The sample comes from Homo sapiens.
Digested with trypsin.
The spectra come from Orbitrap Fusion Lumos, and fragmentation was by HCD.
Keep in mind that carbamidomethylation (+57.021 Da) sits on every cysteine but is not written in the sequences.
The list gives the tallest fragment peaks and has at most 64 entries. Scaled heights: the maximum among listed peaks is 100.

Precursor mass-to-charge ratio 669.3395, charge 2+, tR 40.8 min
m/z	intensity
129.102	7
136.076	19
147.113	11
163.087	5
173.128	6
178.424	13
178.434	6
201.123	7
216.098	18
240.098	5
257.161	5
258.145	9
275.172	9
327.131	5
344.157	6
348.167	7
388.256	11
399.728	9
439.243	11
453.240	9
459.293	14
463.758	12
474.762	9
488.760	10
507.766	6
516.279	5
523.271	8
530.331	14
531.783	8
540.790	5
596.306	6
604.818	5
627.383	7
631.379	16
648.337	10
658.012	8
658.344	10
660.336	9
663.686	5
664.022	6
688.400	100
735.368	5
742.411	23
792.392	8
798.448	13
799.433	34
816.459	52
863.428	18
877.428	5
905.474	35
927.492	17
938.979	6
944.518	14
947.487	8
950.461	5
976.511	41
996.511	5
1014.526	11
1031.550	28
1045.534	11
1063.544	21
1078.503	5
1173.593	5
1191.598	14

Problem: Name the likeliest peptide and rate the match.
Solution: ISQKGLDYASQQ
Conf.: high
Other possibilities: none close

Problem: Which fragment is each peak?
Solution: b2 201.123, b6 627.383, b7 742.411, b8 905.474, b8^2 453.240, b9 976.511, b9^2 488.760, b10 1063.544, b11 1191.598, b11^2 596.306, y3-H2O 344.157, b10-H2O 1045.534, b10-H2O^2 523.271, b11-H2O 1173.593, a2 173.128, precursor-H2O^2 660.336, immonium Y 136.076

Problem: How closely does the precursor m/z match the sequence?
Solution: theoretical_mz=669.3384; error=+1.6 ppm.

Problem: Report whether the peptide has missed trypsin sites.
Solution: 1 (after K4).